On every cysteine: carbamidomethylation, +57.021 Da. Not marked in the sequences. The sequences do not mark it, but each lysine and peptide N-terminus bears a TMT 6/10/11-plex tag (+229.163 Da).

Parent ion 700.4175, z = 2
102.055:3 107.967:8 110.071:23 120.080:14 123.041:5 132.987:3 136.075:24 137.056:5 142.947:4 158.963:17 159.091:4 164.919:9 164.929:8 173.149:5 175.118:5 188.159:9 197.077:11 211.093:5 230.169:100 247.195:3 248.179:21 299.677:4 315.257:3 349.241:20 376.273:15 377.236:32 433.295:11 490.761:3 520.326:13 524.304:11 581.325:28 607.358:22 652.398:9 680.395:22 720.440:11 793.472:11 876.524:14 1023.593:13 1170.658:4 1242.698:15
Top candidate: FFGVISSGK
Conf.: confident, 99%
Could also be: none
Modifications: only the fixed ones
Molecular formula: C61[13C]8H108N12[15N]2O16
Calculated monoisotopic mass: 1398.8277 Da
Precursor error: -5.2 ppm
Cleavages seen: 8 of 8
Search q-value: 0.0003
Protein match: Replication factor C subunit 1 (Rfc1, P35601)
Residues: 6-14
Order taken from the database: none
Assignments:
102.055 3 unknown
107.967 8 unknown
110.071 23 unknown
120.080 14 imm. F
123.041 5 unknown
132.987 3 unknown
136.075 24 unknown
137.056 5 unknown
142.947 4 unknown
158.963 17 unknown
159.091 4 unknown
164.919 9 unknown
164.929 8 unknown
173.149 5 unknown
175.118 5 unknown
188.159 9 unknown
197.077 11 unknown
211.093 5 unknown
230.169 100 cleaved tag
247.195 3 unknown
248.179 21 unknown
299.677 4 unknown
315.257 3 unknown
349.241 20 a1
376.273 15 y1
377.236 32 b1
433.295 11 y2
490.761 3 unknown
520.326 13 y3
524.304 11 b2
581.325 28 b3
607.358 22 y4
652.398 9 a4
680.395 22 b4
720.440 11 y5
793.472 11 b5
876.524 14 y7
1023.593 13 y8
1170.658 4 unknown
1242.698 15 unknown

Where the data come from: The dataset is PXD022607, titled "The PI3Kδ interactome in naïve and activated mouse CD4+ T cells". The analysed material came from Mus musculus. Sample conditions: material: CD4+ T cell blasts; extract: streptavidin affinity purification; mixed: p110δ-AviTag vs control pull-down, unstimulated vs TCR-stimulated. Enzyme: trypsin. The mass spectrometer used was Q Exactive Plus, with HCD as the fragmentation method.